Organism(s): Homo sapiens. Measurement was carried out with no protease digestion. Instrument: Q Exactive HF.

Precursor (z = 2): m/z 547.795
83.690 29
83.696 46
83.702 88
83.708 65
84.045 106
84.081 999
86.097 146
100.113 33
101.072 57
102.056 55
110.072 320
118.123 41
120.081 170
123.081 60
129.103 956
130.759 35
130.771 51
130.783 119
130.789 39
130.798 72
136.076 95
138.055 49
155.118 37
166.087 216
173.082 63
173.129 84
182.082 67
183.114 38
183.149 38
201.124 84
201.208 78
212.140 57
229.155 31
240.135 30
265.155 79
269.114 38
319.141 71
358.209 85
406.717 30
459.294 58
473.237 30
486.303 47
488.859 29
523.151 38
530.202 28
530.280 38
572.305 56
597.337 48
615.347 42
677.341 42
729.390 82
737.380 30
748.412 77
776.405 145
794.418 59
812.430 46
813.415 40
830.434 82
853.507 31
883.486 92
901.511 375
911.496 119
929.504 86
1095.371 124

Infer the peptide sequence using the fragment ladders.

With a charge of 2+, the precursor at m/z 547.795 amounts to 1093.575 Da as a neutral molecule.

The y ladder begins at 19.018 (water plus a proton) and is read from the C-terminus:
y1 166.087: +147.069 = F
y2 265.155: +99.068 = V
y? 737.380: +472.225 = a gap (residues unknown)
Mass difference, last y ion to MH+: 357.20 = a gap (residues unknown)

The b ions, taken from the N-terminus, build up from a proton (1.007):
b? 358.209: +357.202 = a gap (residues unknown)
b? 486.303: +128.094 = K
b? 615.347: +129.044 = E
b? 729.390: +114.043 = N
b? 830.434: +101.044 = T
b? 929.504: +99.070 = V
Last b ion to MH+ minus water: 147.07 = F

Reading, N- to C-terminus: (357.202 Da)KENTVF (unresolved stretches are given as masses).

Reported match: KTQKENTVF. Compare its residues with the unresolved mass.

Gap 357.202 -> KTQ (357.201)
Calculated mass 1093.577 Da; observed 1093.575 Da.

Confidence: confident
Peaks accounted for:
166.087  y1
265.155  y2
737.380  y6
358.209  b3
486.303  b4
615.347  b5
729.390  b6
830.434  b7
929.504  b8
212.140  b2-H2O
597.337  b5-H2O
812.430  b7-H2O
813.415  b7-NH3
406.717  b7-H2O++
911.496  b8-H2O
901.511  a8
84.045  immonium E-H2O
84.081  immonium K-NH3
101.072  immonium Q
102.056  immonium E
120.081  immonium F